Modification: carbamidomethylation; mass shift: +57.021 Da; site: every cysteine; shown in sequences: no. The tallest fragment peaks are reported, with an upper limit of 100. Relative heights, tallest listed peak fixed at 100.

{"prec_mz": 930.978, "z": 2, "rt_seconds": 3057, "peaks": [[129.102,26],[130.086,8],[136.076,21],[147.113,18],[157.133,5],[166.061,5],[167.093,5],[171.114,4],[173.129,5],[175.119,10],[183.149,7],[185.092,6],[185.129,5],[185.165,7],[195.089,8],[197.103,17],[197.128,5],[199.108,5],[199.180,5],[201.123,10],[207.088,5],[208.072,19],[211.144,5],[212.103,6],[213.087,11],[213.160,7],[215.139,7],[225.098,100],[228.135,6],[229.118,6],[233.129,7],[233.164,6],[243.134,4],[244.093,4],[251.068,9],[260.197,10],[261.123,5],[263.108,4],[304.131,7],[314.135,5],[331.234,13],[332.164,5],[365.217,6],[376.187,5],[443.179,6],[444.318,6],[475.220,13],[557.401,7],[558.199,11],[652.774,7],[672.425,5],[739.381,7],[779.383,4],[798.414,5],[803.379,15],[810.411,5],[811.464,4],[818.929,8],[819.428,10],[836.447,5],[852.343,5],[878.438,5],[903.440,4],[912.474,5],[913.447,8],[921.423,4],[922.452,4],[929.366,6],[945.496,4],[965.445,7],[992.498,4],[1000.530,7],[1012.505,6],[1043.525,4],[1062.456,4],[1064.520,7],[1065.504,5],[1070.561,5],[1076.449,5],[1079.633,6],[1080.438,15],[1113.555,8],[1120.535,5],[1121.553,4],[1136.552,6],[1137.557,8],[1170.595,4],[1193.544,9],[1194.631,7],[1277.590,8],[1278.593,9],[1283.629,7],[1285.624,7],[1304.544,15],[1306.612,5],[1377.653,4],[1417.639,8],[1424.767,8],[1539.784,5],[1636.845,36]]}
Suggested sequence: SHPDTEDFFLDIIALK (confidence 90%)
PTMs: none; Molecular formula: C86H129N19O27; Share of listed intensity explained: 40%; Backbone bonds with an ion: 10 of 15; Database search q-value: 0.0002; Measured neutral mass: 1859.941 Da; Residues the ladder does not order: S1-H2, T5-F8, F9-L10
Labelled peaks: b2 225.098 | y14 1636.845 | y1-H2O 129.102 | y1 147.113 | a2 197.103 | b11 1304.544 | y3 331.234 | y2 260.197 | y14^2+ 13C 819.428 | y1-NH3 130.086 | y14^2+ 818.929 | y12 1424.767 | b12 1417.639 | y5 557.401 | b11^2+ 652.774 | y4 444.318 | int PDTE 443.179 | b8 929.366 | y13 1539.784 | b2-H2O 207.088 | y14-NH3^2+ 810.411 | int PDT 314.135 | y6 672.425 | int FLD 376.187 | p-NH3^2+ 922.452

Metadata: This sample is of Pocillopora acuta origin. Sample conditions: material: whole larvae (pool of 10); time: planula larva. The peptides come from proteins digested with trypsin. Run on Q Exactive HF, fragmented with HCD.